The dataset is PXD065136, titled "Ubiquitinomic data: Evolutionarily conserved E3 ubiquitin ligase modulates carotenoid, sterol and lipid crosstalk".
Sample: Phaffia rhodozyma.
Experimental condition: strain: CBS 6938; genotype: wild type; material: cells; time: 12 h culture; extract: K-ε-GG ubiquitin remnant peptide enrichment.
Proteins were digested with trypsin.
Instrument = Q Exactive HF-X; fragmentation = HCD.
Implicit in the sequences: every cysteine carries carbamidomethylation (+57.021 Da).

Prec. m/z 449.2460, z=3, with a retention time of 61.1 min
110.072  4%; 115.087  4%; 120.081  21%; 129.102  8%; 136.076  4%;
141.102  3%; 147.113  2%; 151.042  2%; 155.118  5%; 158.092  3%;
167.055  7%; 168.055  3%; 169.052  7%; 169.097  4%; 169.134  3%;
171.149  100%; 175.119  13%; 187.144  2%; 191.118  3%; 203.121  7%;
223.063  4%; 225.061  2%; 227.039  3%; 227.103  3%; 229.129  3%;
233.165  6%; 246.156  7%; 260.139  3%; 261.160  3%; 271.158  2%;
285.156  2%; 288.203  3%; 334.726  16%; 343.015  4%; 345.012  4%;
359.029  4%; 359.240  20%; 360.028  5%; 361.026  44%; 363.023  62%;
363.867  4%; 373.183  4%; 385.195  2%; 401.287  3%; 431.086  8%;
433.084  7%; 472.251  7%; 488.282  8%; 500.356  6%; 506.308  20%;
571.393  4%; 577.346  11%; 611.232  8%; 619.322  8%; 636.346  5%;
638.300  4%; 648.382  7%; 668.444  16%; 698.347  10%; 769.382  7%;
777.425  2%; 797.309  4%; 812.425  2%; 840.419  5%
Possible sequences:
1. TDRVPEAAFLAR, 0.99
Formula: C59H96N18O18 | Calculated monoisotopic mass: 1344.7150 Da | Share of listed intensity explained: 26% | Bond coverage: 9 of 11 | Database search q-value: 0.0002 | Protein's organism: Phaffia rhodozyma | Neutral mass: 1344.716 Da | Stretches of unproven order: T1-R3
Peak annotations: 120.081 imm F; 158.092 y1-NH3; 175.119 y1; 229.129 y2-NH3; 246.156 y2; 285.156 b5(2+); 359.240 y3; 373.183 b3; 385.195 b7(2+); 472.251 b4; 506.308 y4; 577.346 y5; 648.382 y6; 698.347 b6; 769.382 b7; 777.425 y7; 812.425 a8; 840.419 b8
Likely co-fragmented peptide: VMPAVIIR (2+, m/z 449.78): 288.203 y2; 401.287 y3; 500.356 y4; 571.393 y5; 668.444 y6